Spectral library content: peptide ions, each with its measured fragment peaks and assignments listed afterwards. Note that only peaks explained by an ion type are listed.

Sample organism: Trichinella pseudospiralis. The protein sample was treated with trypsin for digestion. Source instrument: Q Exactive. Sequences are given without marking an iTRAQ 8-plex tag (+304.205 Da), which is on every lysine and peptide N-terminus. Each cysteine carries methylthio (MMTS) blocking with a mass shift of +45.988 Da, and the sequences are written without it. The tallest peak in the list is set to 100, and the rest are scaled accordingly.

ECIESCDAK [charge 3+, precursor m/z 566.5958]
102.055	41	E immonium
305.207	21	whole tag
352.062	9	SCD internal
406.254	11	a1
434.248	83	b1
451.312	100	y1
505.325	2	y2-NH3
522.349	44	y2
555.250	19	a2
583.245	98	b2
619.363	2	y3-H2O
637.375	26	y3
668.335	18	a3
696.328	38	b3
786.367	6	y4
797.378	6	a4
825.370	26	b4
873.401	9	y5
894.395	12	b5-H2O
912.400	5	b5
Confidence in the match: near certain